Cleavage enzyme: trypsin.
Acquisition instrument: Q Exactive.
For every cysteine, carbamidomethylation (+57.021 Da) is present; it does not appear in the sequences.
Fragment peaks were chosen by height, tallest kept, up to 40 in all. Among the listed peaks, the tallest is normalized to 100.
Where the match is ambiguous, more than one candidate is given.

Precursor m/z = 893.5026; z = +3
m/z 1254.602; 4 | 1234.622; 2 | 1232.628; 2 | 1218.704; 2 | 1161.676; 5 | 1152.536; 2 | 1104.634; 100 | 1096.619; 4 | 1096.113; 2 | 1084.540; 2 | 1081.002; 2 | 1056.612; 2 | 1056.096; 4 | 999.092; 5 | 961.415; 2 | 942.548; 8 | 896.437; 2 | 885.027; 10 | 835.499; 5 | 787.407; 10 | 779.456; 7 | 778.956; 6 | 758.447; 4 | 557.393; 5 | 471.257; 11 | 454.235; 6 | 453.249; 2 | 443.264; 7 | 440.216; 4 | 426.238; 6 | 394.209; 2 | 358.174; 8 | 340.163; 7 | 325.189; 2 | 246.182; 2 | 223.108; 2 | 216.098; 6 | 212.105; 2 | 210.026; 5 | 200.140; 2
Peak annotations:
557.39	y4
1161.68	y9
1218.70	y10 +G
778.96	y13(2+) +PIQ
835.50	y14(2+) +L
885.03	y15(2+) +V
942.55	y16(2+) +D
999.09	y17(2+) +I
1056.10	y18(2+) +N
1104.63	y19(2+) +P
358.17	b4
471.26	b5 +I
1096.11	y19-17(2+)
340.16	b4-18
453.25	b5-18
454.24	b5-17
443.26	a5
212.11	internal PN
216.10	internal TN
325.19	internal NIP
426.24	internal TNIP
440.22	internal PNID
779.46	y13(2+) M+1
1096.62	y19-17(2+) M+1
Possible identities:
* AATNIPNIDVLPIQGINVYDILRR, highly likely
Molecular formula: C120H200N34O35
Intensity explained: 82%
Bonds covered: 11 of 23
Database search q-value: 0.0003
Residues whose order the peaks leave open: A1-N4, P12-Q14, I16-D20, I21-R24